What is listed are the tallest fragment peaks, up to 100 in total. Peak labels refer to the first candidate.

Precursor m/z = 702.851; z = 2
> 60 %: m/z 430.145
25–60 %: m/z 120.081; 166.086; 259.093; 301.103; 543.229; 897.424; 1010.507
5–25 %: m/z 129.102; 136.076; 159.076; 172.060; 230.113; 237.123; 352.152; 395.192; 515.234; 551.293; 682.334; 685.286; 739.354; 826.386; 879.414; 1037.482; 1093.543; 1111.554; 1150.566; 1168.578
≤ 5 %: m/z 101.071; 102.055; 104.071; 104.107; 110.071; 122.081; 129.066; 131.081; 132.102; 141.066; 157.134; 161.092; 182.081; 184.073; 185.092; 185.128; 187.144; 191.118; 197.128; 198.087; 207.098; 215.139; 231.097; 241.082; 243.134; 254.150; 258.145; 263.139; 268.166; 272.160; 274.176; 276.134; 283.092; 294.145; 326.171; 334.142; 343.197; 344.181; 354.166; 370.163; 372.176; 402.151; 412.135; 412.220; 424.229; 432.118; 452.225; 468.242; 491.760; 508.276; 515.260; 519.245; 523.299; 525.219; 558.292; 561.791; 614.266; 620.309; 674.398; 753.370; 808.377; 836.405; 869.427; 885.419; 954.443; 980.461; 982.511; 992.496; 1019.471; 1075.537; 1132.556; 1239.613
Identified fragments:
mz,ion
166.086,y1 +F
237.123,y2 +A
294.145,y3 +G
395.192,y4 +T
508.276,y5 +L
159.076,b2 +SA
258.145,b3 +V
452.225,b5 +GH
551.293,b6 +V
682.334,b7 +M
739.354,b8 +G
826.386,b9 +S
897.424,b10 +A
1010.507,b11 +L
1111.554,b12 +T
1168.578,b13 +G
1239.613,b14 +A
620.309,b14++
276.134,y3-H2O
141.066,b2-H2O
808.377,b9-H2O
879.414,b10-H2O
992.496,b11-H2O
1093.543,b12-H2O
1150.566,b13-H2O
131.081,a2
424.229,a5
523.299,a6
869.427,a10
982.511,a11
101.071,internal GA-CO
129.066,internal GA
157.134,internal AL-CO
185.128,internal AL
187.144,internal LT-CO
197.128,internal LT-H2O
215.139,internal LT
230.113,internal TGA
254.150,internal SAL-H2O
272.160,internal SAL
343.197,internal ALTG
110.071,imm H
120.081,imm F
Possible identities:
1) SAVGHVMGSALTGAF | high
Molecular formula: C61H97N17O19S | Share of listed intensity explained: 52% | Protein match: Coiled-coil-helix-coiled-coil-helix domain-containing protein 10, mitochondrial (CHCHD10, Q8WYQ3) | Species: Homo sapiens | Precursor neutral mass: 1403.687 Da | Residues whose order the peaks leave open: S1-A2, G4-H5

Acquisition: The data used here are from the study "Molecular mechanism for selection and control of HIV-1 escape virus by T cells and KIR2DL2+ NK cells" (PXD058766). Organisms in this study: Homo sapiens and Human immunodeficiency virus 1. Sample details: strain: CD4.221-C*12:02; material: B lymphoblastoid cells; treatment: HIV-1 NL4-3 PolV472A infection; genotype: virus Pol V472A mutant; time: 3 days post infection; extract: HLA class I peptides (W6/32 immunoprecipitation); fraction: odd fraction pool. Measurement was carried out with no protease digestion. Instrument used: Q Exactive HF.